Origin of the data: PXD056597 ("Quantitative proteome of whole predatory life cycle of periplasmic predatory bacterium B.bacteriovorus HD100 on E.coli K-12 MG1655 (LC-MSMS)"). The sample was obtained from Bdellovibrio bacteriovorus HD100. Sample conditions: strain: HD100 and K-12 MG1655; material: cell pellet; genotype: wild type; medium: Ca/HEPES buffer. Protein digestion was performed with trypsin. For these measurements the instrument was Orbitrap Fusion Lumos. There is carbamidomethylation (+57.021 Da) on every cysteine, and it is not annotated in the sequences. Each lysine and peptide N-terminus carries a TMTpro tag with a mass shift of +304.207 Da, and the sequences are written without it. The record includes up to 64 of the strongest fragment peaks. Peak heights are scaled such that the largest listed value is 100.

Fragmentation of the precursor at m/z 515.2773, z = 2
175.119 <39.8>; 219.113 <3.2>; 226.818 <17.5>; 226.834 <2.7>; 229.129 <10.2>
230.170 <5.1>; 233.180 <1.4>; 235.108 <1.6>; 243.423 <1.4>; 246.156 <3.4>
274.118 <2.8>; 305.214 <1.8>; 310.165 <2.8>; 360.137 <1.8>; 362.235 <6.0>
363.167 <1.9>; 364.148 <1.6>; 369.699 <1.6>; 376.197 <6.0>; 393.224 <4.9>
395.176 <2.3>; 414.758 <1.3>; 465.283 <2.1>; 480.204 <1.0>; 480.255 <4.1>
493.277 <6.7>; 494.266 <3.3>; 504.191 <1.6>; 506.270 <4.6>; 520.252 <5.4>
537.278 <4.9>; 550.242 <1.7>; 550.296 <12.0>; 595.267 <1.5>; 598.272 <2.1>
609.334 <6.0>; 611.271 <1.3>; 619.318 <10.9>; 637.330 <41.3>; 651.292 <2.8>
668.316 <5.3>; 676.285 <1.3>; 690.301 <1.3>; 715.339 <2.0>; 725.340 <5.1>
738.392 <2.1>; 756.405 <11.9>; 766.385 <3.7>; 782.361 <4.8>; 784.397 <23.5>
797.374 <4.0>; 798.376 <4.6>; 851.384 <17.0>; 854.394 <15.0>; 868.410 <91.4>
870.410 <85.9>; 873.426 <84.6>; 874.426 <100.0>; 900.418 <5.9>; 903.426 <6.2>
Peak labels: y1 (175.119), y2-NH3 (229.129), y2 (246.156), tag ion (305.214), b1 (362.235), int(GSFA) (363.167), y3-NH3 (376.197), y3 (393.224), a2 (465.283), y4 (480.255), b2 (493.277), p-H2O^2+ (506.270), y5-NH3 (520.252), y5 (537.278), b3 (550.296), a4 (609.334), b4-H2O (619.318), b4 (637.330), y6-NH3 (651.292), y6 (668.316), a5 (756.405), b5-H2O (766.385), b5 (784.397)
Proposed peptide: GMGSFAR
Assignment confidence: 99%
Mods: only the fixed ones | Formula: C38[13C]7H73N11[15N]2O12S | Mass error: +0.2 ppm | Share of listed intensity explained: 31% | Bonds covered: 6 of 6 | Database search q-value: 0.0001